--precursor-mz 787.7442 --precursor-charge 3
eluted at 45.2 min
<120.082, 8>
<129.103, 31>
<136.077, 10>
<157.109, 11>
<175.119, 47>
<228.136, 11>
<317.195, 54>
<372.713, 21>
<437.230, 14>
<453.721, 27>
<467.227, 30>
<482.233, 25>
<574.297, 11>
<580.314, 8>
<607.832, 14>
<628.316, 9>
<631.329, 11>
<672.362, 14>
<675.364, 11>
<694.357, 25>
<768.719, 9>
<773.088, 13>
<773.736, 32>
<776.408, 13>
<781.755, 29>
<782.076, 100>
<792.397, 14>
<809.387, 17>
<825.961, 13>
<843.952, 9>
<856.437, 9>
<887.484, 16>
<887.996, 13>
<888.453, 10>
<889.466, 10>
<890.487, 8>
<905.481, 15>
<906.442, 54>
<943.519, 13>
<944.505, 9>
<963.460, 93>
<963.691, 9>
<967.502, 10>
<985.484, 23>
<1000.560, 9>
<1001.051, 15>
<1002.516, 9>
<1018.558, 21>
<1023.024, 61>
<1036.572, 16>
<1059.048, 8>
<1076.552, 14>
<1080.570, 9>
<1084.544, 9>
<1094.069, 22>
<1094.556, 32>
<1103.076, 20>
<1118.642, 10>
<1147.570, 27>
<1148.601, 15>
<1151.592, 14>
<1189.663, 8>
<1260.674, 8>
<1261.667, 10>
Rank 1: RSGQFVTLEELVEEVGRDAAR
Confidence: confident
Close rivals: none in contention
Molecular formula: C100H165N31O35
Theoretical neutral mass: 2360.2084 Da
Precursor error: +1.0 ppm
Matched intensity: 48%
Protein: Arginine--tRNA ligase (argS, A0A1M6KBN1)
Position in protein: 390-410
Stretches of unproven order: S2-V6, L8-E9, V15-D18
Marked peaks:
120.08: F immonium
157.11: y1-H2O
175.12: y1
317.20: y3
372.71: y7++
437.23: y8++
574.30: b10++
607.83: y11++
628.32: y6-NH3
672.36: y12++
675.36: b6
776.41: b7
781.76: prec-H2O+++
782.08: prec-NH3+++
843.95: y15++
856.44: y8-NH3
985.48: y9-NH3
1002.52: y9
1018.56: b9
1023.02: b18++
1084.54: y10-NH3
1094.07: b20++
1094.56: y20-NH3++
1103.08: y20++
1147.57: b10
1260.67: b11
1261.67: b11 13C

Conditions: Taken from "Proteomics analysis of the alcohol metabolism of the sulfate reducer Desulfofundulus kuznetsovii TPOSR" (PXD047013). This sample is of Desulfofundulus sp. TPOSR origin. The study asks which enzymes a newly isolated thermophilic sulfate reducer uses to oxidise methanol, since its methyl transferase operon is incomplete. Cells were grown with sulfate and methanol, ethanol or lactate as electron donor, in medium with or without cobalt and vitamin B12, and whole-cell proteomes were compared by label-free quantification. Experimental condition: strain: TPOSR (DSM 110707); genome: GCF_011393055.1; material: cells; treatment: lactate (20 mM) as electron donor; time: mid-exponential phase. Proteolytic enzyme: trypsin. Spectra from Orbitrap Exploris 480, fragmentation method HCD.